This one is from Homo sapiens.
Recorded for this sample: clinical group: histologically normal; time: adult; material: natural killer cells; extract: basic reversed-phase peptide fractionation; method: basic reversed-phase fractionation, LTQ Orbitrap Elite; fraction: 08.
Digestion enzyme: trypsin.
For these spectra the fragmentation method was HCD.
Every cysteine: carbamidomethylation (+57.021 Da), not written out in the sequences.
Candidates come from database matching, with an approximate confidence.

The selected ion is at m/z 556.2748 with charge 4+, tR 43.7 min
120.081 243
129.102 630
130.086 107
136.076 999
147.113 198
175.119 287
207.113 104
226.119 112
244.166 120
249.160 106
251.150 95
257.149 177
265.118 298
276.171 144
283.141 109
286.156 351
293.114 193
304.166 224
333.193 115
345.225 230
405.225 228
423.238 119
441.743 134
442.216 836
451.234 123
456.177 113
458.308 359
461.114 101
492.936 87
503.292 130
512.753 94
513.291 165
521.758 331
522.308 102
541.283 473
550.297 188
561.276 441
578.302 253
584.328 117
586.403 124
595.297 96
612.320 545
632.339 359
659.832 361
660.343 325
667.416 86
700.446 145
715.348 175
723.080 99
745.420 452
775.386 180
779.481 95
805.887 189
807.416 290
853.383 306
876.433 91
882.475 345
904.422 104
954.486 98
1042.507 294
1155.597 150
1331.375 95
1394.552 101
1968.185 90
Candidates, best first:
1) (carb)-RQNVAYEYLCHLEEAKR | 99%
Modified residues: carbamylation on the N-terminus; Calculated monoisotopic mass: 2221.0698 Da; Matched intensity: 58%; Cleavages seen: 12 of 16; Protein: Ras GTPase-activating-like protein IQGAP1 (IQGAP1, P46940); Protein's organism: Homo sapiens; Measured neutral mass: 2221.070 Da; Stretches of unproven order: R1-N3, E14-K16
Fragment ions: 175.119: y1 +R, 503.292: y4 +EAK, 632.339: y5 +E, 745.420: y6 +L, 882.475: y7 +H, 441.743: y7^2, 1042.507: y8 +C, 521.758: y8^2, 1155.597: y9 +L, 578.302: y9^2, 659.832: y10^2 +Y, 805.887: y12^2 +YE, 561.276: y13^3 +A, 442.216: b3 +(carb)-RQN, 541.283: b4 +V, 612.320: b5 +A, 775.386: b6 +Y, 904.422: b7 +E, 512.753: y8-H2O^2, 715.348: y11-H2O^2, 595.297: b5-NH3, 513.291: a4, 584.328: a5, 876.433: a7, 251.150: HL internal, 265.118: YE-CO internal, 293.114: YE internal, 456.177: YEY internal, 136.076: imm. Y